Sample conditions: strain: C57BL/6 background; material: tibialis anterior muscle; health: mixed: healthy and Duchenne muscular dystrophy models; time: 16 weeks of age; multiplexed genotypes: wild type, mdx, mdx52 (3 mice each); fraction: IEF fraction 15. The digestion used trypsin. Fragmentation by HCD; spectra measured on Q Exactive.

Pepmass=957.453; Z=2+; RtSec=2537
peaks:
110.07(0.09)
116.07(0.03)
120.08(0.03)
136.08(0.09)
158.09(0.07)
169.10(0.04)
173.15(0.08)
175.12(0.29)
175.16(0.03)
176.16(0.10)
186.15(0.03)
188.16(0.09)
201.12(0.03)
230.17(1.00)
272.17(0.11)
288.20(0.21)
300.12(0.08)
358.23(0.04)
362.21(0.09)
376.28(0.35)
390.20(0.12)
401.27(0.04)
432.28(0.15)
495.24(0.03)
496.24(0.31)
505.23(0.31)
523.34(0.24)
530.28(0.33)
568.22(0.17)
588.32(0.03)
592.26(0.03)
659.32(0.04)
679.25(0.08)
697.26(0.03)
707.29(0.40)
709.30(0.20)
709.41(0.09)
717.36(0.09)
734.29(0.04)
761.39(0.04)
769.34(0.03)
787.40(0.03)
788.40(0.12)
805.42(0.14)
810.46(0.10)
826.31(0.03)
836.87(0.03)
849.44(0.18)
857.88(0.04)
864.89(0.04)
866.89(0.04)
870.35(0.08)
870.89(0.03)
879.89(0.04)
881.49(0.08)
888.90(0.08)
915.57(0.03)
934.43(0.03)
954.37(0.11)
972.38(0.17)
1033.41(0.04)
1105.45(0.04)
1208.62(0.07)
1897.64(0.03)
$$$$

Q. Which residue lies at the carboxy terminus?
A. Residue: lysine (K).

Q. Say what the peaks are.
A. {"y1": 376.28, "y2": 523.34, "y4": 709.41, "y5": 810.46, "y6": 881.49, "b1": 390.20, "b2": 505.23, "b3": 592.26, "b4": 707.29, "b5": 870.35, "b6": 1033.41, "a1": 362.21, "imm. F": 120.08, "imm. Y": 136.08, "cleaved tag": 230.17}

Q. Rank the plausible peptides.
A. (tmt)-C(cam)DSDYYATGEFK(tmt) (99%)

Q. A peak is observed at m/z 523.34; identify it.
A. Peak at m/z 523.34, assigned y2: the last 2 residues (FK), charge 1+.

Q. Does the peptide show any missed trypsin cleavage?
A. Zero.